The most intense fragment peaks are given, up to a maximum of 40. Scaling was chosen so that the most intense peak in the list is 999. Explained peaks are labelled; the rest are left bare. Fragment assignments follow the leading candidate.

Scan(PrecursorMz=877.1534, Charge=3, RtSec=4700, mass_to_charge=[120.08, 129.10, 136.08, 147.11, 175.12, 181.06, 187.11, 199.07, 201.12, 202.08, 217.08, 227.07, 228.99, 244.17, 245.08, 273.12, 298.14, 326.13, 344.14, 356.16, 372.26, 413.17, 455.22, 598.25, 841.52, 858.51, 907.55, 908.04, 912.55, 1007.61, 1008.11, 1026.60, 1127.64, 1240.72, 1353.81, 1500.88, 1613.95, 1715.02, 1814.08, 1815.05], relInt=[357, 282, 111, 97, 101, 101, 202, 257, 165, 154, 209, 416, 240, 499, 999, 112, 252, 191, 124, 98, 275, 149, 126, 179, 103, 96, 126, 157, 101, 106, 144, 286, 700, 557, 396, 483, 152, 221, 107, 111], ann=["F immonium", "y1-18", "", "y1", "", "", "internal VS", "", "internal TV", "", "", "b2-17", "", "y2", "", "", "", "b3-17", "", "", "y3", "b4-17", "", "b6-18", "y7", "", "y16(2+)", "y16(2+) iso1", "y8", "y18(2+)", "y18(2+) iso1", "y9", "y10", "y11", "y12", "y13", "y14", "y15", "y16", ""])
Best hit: ENVSDATVVTLFLLTNANELLKPK
Reliability: 0.99
Elemental formula: C118H197N29O38
Monoisotopic mass: 2628.4374 Da
Intensity explained: 68%
Residues whose order the peaks leave open: E1-A6, T7-V8, N18-L21

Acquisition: Conditions of this sample: organism: Metallosphaera javensis; material: whole cells; treatment: none (host monoculture). The proteins underwent trypsin digestion. MS instrument: Orbitrap Exploris 480 | fragmentation: HCD.